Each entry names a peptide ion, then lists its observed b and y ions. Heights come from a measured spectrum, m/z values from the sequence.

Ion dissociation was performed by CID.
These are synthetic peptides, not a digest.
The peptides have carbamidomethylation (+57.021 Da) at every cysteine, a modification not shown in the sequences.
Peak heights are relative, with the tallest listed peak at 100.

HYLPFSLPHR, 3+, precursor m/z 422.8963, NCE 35
955.50  0.1 b8
858.45  4.9 b7
853.47  0.4 y7
756.42  0.9 y6
745.37  16.6 b6
658.33  8.4 b5
609.35  11.6 y5
565.31  3.2 y9(2+)
546.78  3.9 b9(2+)
522.31  6.7 y4
511.27  6.4 b4
483.78  5.0 y8(2+)
478.26  1.2 b8(2+)
429.73  0.6 b7(2+)
427.24  2.2 y7(2+)
414.21  18.7 b3
409.23  100.0 y3
373.19  11.5 b6(2+)
329.67  2.5 b5(2+)
312.18  5.4 y2
305.18  3.5 y5(2+)
301.13  5.3 b2
261.66  5.8 y4(2+)
256.14  3.2 b4(2+)
207.61  0.4 b3(2+)
205.12  19.0 y3(2+)
175.12  11.1 y1
156.59  0.8 y2(2+)
151.07  0.1 b2(2+)

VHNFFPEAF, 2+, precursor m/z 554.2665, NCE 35
1008.46  0.1 y8
942.45  39.8 b8
871.41  25.0 b7
871.40  25.0 y7
757.36  0.5 y6
742.37  3.7 b6
645.31  82.2 b5
610.29  6.4 y5
504.73  0.8 y8(2+)
498.25  7.8 b4
471.73  85.4 b8(2+)
463.22  100.0 y4
436.21  5.0 b7(2+)
371.69  1.2 b6(2+)
366.17  1.7 y3
351.18  0.7 b3
323.16  0.1 b5(2+)
237.13  12.9 b2
237.12  12.9 y2
166.09  11.7 y1

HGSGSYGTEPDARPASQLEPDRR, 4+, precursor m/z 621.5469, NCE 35
1940.87  0.1 b19
1315.57  0.1 b13
1168.61  0.1 y10
1159.47  0.1 b12
1145.05  0.1 y21(2+)
1088.43  13.5 b11
1076.98  19.3 b21(2+)
1071.55  2.7 y9
1000.52  0.3 y8
973.40  0.1 b10
970.94  7.0 b19(2+)
919.46  0.7 y16(2+)
913.48  0.1 y7
906.42  1.8 b18(2+)
876.35  8.6 b9
868.94  0.7 y15(2+)
849.88  4.0 b17(2+)
804.42  7.0 y14(2+)
785.43  0.6 y6
782.71  32.2 y22(3+)
763.70  35.4 y21(3+)
755.89  0.6 y13(2+)
747.31  1.9 b8
742.33  0.4 b15(2+)
734.69  21.1 y20(3+)
718.32  0.4 b21(3+)
715.68  2.5 y19(3+)
698.38  5.6 y12(2+)
686.67  5.9 y18(3+)
672.34  0.7 y5
662.86  0.2 y11(2+)
658.29  0.8 b13(2+)
647.63  0.6 b19(3+)
646.26  1.0 b7
632.32  3.7 y17(3+)
589.24  2.1 b6
584.81  4.4 y10(2+)
579.63  0.9 y15(3+)
566.92  0.1 b17(3+)
543.30  4.1 y4
536.61  42.1 y14(3+)
524.23  0.7 b16(3+)
504.26  0.3 y13(3+)
487.20  0.4 b10(2+)
465.92  100.0 y12(3+)
457.25  0.2 y7(2+)
446.25  0.5 y3
442.24  0.5 y11(3+)
426.17  1.1 b5
393.22  0.5 y6(2+)
390.21  0.6 y10(3+)
374.16  0.4 b8(2+)
357.86  0.1 y9(3+)
339.14  0.5 b4
336.67  0.6 y5(2+)
334.18  0.1 y8(3+)
331.22  2.9 y2
295.12  0.2 b6(2+)
282.12  1.1 b3
272.15  8.5 y4(2+)
262.48  0.1 y6(3+)
223.63  0.2 y3(2+)
213.59  0.2 b5(2+)
195.09  3.8 b2
175.12  0.2 y1

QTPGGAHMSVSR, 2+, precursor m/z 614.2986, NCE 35
1099.53  4.6 y11
1053.48  9.7 b11
998.48  52.1 y10
966.45  2.5 b10
901.43  3.6 y9
867.38  0.9 b9
844.41  2.4 y8
787.39  8.6 y7
780.35  3.6 b8
716.35  10.2 y6
649.31  3.0 b7
579.29  21.7 y5
550.27  63.2 y11(2+)
527.24  32.4 b11(2+)
512.25  1.3 b6
499.75  100.0 y10(2+)
451.22  3.3 y9(2+)
448.25  8.5 y4
441.21  3.7 b5
434.19  1.3 b9(2+)
422.71  3.1 y8(2+)
394.20  2.1 y7(2+)
384.19  5.7 b4
361.22  1.6 y3
358.68  3.1 y6(2+)
327.17  0.6 b3
325.16  1.2 b7(2+)
262.15  1.9 y2
230.11  5.3 b2
175.12  3.2 y1

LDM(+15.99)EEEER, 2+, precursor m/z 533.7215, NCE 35
953.35  40.3 y7
892.32  21.5 b7
838.32  72.8 y6
763.28  20.6 b6
691.29  89.9 y5
634.24  19.1 b5
562.25  56.4 y4
505.20  22.1 b4
477.18  67.5 y7(2+)
433.20  54.2 y3
419.67  100.0 y6(2+)
376.15  32.0 b3
346.15  2.1 y5(2+)
304.16  58.6 y2
229.12  28.7 b2
175.12  23.5 y1

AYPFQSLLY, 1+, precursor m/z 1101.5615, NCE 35
1030.52  0.7 y8
920.49  100.0 b8
867.46  69.3 y7
807.40  44.3 b7
770.41  0.4 y6
694.32  7.5 b6
623.34  3.5 y5
607.29  6.2 b5
495.28  0.6 y4
479.23  0.4 b4
408.25  1.1 y3
332.16  0.1 b3

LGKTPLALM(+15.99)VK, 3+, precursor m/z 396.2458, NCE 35
941.55  0.1 b9
888.52  1.9 y8
794.51  0.1 b8
787.47  2.8 y7
690.42  2.4 y6
681.43  6.8 b7
610.39  11.8 b6
577.34  100.0 y5
537.32  61.2 y10(2+)
520.81  4.6 b10(2+)
508.81  9.9 y9(2+)
506.30  52.5 y4
497.31  13.6 b5
471.28  2.0 b9(2+)
444.76  1.9 y8(2+)
400.26  0.8 b4
397.76  0.1 b8(2+)
393.22  0.1 y3
345.71  0.7 y6(2+)
341.22  25.4 b7(2+)
305.70  40.9 b6(2+)
299.21  2.1 b3
289.17  20.1 y5(2+)
253.65  8.2 y4(2+)
249.16  6.5 b5(2+)
246.18  2.5 y2
200.63  0.1 b4(2+)
197.11  0.7 y3(2+)
171.11  2.6 b2
147.11  1.6 y1

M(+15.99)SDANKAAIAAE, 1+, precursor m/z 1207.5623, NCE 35
1060.53  75.6 y11
1060.51  75.6 b11
989.47  64.6 b10
973.49  7.3 y10
918.43  100.0 b9
858.47  20.3 y9
805.35  34.1 b8
787.43  10.1 y8
734.31  31.5 b7
673.39  7.9 y7
663.28  13.8 b6
545.29  0.6 y6
535.18  7.9 b5
474.26  0.3 y5
421.14  2.9 b4
403.22  0.7 y4
350.10  0.9 b3

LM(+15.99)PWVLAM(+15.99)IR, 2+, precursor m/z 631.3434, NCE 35
1148.60  0.1 y9
1087.57  1.4 b9
1001.56  100.0 y8
974.48  1.3 b8
904.51  0.7 y7
827.45  1.1 b7
756.41  3.9 b6
718.43  6.6 y6
643.33  3.8 b5
619.36  11.1 y5
574.80  2.8 y9(2+)
544.26  4.1 b4
506.28  5.9 y4
501.28  38.5 y8(2+)
452.76  0.3 y7(2+)
435.24  2.3 y3
358.18  0.7 b3
310.18  0.3 y5(2+)
288.20  0.7 y2
261.13  13.2 b2